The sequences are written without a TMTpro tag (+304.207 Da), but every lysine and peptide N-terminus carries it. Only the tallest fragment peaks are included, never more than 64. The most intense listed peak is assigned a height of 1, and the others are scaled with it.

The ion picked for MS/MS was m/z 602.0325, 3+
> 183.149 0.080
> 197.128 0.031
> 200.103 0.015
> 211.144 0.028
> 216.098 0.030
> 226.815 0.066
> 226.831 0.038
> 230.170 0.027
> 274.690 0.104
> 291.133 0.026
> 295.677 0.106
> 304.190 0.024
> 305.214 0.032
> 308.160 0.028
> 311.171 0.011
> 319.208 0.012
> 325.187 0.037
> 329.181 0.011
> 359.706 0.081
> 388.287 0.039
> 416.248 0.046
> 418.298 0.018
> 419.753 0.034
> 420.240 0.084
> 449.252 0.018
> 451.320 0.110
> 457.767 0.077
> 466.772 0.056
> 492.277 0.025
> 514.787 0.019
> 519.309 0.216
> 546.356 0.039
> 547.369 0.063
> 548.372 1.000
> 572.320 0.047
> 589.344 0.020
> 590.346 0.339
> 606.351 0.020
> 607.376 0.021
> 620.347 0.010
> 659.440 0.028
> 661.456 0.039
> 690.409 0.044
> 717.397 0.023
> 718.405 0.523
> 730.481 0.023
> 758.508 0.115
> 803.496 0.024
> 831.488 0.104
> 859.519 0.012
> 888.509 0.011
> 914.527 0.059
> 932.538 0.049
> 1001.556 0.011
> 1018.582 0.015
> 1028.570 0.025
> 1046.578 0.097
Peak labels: 548.37: y2, 718.41: b4, 590.35: b3, 519.31: b2, 758.51: y4, 451.32: y1, 274.69: y2++, 831.49: b5, 1046.58: b7, 420.24: b1, 183.15: internal PL-CO, 914.53: b6-H2O, 932.54: b6, 690.41: a4, 661.46: y3, 325.19: internal NPL, 305.21: whole tag, 216.10: internal TN, 211.14: internal PL, 1028.57: b7-H2O, 803.50: a5, 200.10: internal AQ, 1018.58: a7, 311.17: internal LTN-H2O, 329.18: internal LTN
Top candidate: DVAQLTNPLPK 99%
Mods: only the fixed ones
Chemical formula: C69[13C]14H140N16[15N]4O23
Mass error: +0.3 ppm
Bond coverage: 10 of 10
Residues whose order the peaks leave open: none

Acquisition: Proteins were subjected to digestion with trypsin. Instrument | Orbitrap Fusion Lumos.